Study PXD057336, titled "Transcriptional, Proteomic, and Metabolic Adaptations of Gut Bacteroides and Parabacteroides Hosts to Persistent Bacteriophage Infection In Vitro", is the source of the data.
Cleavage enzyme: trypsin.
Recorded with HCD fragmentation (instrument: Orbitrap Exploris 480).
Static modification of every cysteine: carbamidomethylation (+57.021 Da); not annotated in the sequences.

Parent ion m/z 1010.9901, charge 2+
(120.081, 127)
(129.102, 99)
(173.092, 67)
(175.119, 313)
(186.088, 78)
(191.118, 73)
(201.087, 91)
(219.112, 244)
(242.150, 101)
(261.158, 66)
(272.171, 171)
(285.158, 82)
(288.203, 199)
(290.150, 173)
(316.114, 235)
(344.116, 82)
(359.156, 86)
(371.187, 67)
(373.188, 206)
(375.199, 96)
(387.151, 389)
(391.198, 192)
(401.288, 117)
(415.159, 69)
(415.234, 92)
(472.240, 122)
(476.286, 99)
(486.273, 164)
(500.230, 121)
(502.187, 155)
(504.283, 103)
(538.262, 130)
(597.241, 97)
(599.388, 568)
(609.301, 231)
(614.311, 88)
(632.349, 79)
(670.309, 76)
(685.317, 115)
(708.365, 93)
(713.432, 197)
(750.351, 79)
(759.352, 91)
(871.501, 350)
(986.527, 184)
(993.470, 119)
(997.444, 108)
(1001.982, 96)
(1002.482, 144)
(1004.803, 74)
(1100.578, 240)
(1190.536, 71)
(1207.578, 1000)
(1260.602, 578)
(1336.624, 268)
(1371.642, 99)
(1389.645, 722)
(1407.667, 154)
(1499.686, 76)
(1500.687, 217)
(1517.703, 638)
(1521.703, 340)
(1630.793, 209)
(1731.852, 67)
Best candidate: FAATLQECNDGTNPTLIR
Confidence: 75%
Not ruled out: FAATLQECNDGTNPTIIR, 25%
Identified fragments (top candidate):
* 120.081 = imm F
* 173.092 = int(AT)
* 175.119 = y1
* 191.118 = a2
* 219.112 = b2
* 242.150 = int(LQ)
* 288.203 = y2
* 290.150 = b3
* 373.188 = b4-H2O
* 391.198 = b4
* 401.288 = y3
* 472.240 = int(TLQE)
* 476.286 = a5
* 486.273 = b5-H2O
* 504.283 = b5
* 599.388 = y5
* 713.432 = y6
* 750.351 = y13-H2O^2+
* 759.352 = y13^2+
* 871.501 = y8
* 986.527 = y9
* 1001.982 = parent-H2O^2+
* 1002.482 = parent-NH3^2+
* 1100.578 = y10
* 1260.602 = y11
* 1371.642 = y12-H2O
* 1389.645 = y12
* 1499.686 = y13-H2O
* 1500.687 = y13-NH3
* 1517.703 = y13
* 1630.793 = y14
* 1731.852 = y15
Probable second peptide in the scan: AEDAINAEPLCEVAYNNK (2+), giving b2 201.087, y2 261.158, b3 316.114, y3 375.199, b4 387.151, y4 538.262, y5 609.301, b7 685.317, y6 708.365, y8 997.444, y10 1207.578, y11 1336.624, y12 1407.667, y13 1521.703